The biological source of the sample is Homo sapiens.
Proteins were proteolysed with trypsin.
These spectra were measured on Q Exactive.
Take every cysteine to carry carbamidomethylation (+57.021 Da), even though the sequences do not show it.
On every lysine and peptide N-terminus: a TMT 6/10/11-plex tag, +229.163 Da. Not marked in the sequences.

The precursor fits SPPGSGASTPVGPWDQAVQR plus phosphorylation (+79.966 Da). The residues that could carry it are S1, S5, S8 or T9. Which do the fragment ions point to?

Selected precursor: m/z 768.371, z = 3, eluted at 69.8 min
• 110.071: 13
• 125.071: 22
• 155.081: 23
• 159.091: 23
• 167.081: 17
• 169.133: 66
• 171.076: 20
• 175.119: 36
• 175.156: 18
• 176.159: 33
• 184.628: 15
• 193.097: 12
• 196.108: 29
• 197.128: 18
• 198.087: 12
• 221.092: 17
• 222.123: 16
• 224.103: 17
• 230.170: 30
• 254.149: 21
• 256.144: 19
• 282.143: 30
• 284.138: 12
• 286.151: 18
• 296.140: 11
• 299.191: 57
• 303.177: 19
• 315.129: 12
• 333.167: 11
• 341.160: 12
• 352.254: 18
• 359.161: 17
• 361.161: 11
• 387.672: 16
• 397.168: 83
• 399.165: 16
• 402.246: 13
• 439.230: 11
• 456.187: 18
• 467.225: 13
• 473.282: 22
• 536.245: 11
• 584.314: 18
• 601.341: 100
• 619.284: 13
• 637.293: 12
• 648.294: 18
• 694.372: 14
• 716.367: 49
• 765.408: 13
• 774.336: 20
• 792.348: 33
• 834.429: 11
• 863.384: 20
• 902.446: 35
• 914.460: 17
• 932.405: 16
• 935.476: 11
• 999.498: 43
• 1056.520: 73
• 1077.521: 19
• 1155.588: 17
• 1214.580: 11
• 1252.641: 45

Site assignment: S1 (S(+79.97)PPGSGASTPVGPWDQAVQR). ion(s): b1 at 397.168 and b4 at 648.294 | fits: S1 | does not fit: S5. Modification at S1 explains b1 at 397.168, b6 at 792.348 and b7 at 863.384; modification at S8 does not. Agreement with b1 at 397.168, b6 at 792.348 and b7 at 863.384 is found for S1 but not for T9.

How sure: very strong, 99%
Fragment ions: 175.119: y1, 303.177: y2, 402.246: y3, 473.282: y4, 601.341: y5, 716.367: y6, 902.446: y7, 999.498: y8, 1056.520: y9, 1155.588: y10, 1252.641: y11, 397.168: b1, 648.294: b4, 792.348: b6, 863.384: b7, 286.151: y2-NH3, 584.314: y5-NH3, 694.372: b6-H3PO4, 774.336: b6-H2O, 765.408: b7-H3PO4, 932.405: b8-H2O, 155.081: internal PG, 169.133: internal PV-CO, 197.128: internal PV, 254.149: internal PVG, 256.144: internal PW-CO, 284.138: internal PW, 315.129: internal DQA, 341.160: internal GPW, 399.165: internal PWD, 456.187: internal GPWD, 467.225: internal PPGSGA, 159.091: W immonium, 230.170: whole tag